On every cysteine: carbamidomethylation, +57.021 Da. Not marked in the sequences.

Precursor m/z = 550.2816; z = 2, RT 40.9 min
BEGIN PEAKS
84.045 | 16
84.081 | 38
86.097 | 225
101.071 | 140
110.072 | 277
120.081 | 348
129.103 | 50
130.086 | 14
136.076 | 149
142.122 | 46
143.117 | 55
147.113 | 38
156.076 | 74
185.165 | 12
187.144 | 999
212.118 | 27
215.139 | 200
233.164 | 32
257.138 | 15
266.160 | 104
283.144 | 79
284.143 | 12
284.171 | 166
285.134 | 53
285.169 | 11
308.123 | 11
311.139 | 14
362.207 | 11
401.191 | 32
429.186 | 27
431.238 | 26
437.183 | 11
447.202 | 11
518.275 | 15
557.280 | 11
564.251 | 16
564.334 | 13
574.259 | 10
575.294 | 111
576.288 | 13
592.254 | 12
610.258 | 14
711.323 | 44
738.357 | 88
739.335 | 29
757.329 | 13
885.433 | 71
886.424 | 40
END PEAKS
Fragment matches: y1 at 147.113, y2 at 284.171, y3 at 431.238, y4 at 518.275, y5 at 575.294, y6 at 738.357, b2 at 215.139, b3 at 362.207, y1-H2O at 129.103, y1-NH3 at 130.086, y2-H2O at 266.160, y5-H2O at 557.280, a2 at 187.144, FH-CO internal at 257.138, FY-CO internal at 283.144, FH internal at 285.134, YGS internal at 308.123, FY internal at 311.139, GSFH internal at 429.186, imm K-NH3 at 84.081, imm L/I at 86.097, imm H at 110.072, imm F at 120.081, imm Y at 136.076
Assignment: TLFYGSFHK
Match probability: 0.99
Modified residues: none; Molecular formula: C54H74N12O13; Monoisotopic mass: 1098.5498 Da; Mass error: -1.1 ppm; Matched intensity: 80%; Cleavages seen: 7 of 8; Protein's organism: Homo sapiens; Neutral mass: 1098.549 Da; Residues the ladder does not order: T1-L2

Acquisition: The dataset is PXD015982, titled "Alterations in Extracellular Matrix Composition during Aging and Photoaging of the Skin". Organism of origin: Homo sapiens. Sample details: material: skin, hip. Proteolysis: trypsin. Spectra were acquired on LTQ Orbitrap Velos.